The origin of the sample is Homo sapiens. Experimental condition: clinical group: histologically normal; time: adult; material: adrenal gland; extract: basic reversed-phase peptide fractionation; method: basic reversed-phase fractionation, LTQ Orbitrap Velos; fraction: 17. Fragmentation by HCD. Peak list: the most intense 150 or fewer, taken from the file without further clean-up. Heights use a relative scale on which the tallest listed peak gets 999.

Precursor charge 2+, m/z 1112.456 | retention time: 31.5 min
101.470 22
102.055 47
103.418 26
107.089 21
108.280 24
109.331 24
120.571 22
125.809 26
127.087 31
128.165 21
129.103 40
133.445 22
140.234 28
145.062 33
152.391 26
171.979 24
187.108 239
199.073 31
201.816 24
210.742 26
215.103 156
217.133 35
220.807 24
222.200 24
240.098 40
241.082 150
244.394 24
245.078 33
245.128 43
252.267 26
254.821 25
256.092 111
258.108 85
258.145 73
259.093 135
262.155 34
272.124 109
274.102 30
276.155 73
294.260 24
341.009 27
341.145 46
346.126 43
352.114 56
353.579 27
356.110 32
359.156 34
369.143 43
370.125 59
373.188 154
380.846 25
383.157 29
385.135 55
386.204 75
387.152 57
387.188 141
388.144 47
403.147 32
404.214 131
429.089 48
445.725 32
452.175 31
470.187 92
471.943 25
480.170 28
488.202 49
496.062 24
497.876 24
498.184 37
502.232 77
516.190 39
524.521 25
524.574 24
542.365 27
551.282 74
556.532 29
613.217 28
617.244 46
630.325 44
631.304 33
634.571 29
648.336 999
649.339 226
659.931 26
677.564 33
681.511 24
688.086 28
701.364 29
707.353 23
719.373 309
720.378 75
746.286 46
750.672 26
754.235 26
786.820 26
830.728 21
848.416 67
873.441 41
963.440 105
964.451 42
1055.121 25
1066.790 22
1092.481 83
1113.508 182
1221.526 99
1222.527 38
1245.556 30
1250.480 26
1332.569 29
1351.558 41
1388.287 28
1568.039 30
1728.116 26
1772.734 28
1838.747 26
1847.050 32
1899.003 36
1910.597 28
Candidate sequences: {"DVGSEEEQEEEDEAPFQEK": "99%"}
PTMs: none
Calculated mass: 2222.8975 Da
Explained intensity: 69%
Cleavages seen: 15 of 18
Measured neutral mass: 2222.897 Da
Order not fixed by the main ion series: D1-V2, Q8-E9, E18-K19
Assignments: 276.155 y2 | 404.214 y3 | 551.282 y4 | 648.336 y5 | 719.373 y6 | 848.416 y7 | 963.440 y8 | 1092.481 y9 | 1221.526 y10 | 215.103 b2 | 272.124 b3 | 359.156 b4 | 488.202 b5 | 617.244 b6 | 746.286 b7 | 129.103 y1-H2O | 258.145 y2-H2O | 386.204 y3-H2O | 387.188 y3-NH3 | 630.325 y5-H2O | 631.304 y5-NH3 | 701.364 y6-H2O | 1332.569 y11-H2O | 341.145 b4-H2O | 470.187 b5-H2O | 187.108 a2 | 145.062 int. GS | 217.133 int. PF-CO | 240.098 int. EQ-H2O | 241.082 int. EE-H2O | 245.078 int. ED | 245.128 int. PF | 256.092 int. GSE-H2O | 258.108 int. EQ | 259.093 int. EE | 274.102 int. GSE | 346.126 int. SEE | 369.143 int. EEQ-H2O | 373.188 int. PFQ | 387.152 int. EEQ | 403.147 int. GSEE | 502.232 int. PFQE | 516.190 int. EEEQ | 102.055 imm. E | 649.339 y5 iso1 | 720.378 y6 iso1 | 964.451 y8 iso1 | 1222.527 y10 iso1